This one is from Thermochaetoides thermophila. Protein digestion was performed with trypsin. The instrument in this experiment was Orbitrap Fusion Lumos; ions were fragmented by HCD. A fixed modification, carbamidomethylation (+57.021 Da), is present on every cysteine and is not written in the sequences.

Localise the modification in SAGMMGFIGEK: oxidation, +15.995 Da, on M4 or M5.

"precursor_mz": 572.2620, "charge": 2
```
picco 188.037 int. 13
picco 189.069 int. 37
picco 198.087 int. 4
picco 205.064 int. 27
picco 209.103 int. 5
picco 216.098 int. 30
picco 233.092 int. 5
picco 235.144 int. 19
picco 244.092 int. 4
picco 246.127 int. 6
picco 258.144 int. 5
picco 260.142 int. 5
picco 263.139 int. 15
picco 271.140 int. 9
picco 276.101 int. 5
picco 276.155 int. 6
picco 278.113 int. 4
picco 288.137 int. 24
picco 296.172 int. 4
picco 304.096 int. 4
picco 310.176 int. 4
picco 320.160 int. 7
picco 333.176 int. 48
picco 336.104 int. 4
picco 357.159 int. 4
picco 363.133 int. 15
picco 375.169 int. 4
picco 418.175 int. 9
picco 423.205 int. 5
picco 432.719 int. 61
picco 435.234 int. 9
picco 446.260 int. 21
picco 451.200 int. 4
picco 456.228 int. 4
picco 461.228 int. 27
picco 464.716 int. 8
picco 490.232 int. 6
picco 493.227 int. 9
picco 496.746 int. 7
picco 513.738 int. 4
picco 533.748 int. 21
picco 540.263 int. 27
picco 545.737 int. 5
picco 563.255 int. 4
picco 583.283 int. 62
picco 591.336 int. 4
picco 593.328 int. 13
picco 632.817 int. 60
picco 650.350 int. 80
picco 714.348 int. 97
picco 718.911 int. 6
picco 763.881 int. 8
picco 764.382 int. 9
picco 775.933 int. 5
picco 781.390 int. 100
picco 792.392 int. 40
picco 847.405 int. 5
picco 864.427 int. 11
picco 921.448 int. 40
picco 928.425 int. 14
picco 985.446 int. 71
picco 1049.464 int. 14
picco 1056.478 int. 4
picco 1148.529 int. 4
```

The fragment evidence, b4 at 363.133 and y7 at 781.390, agrees with M4 but not with M5. The modified site is M4, giving SAGM(+15.99)MGFIGEK.

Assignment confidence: 99%
Fragment ions: b3-H2O = 198.09; b3 = 216.10; y2-H2O = 258.14; internal AGM(+15.99) = 276.10; y2 = 276.16; y3 = 333.18; internal GM(+15.99)M = 336.10; b4 = 363.13; y8-CH4SO++ = 432.72; y4 = 446.26; y9-CH4SO++ = 461.23; y8++ = 464.72; y9++ = 493.23; p-CH4SO++ = 540.26; p-H2O++ = 563.26; y5 = 593.33; y6 = 650.35; y7 = 781.39; y8-CH4SO = 864.43; y9-CH4SO = 921.45; y8 = 928.43; y9 = 985.45; y10 = 1056.48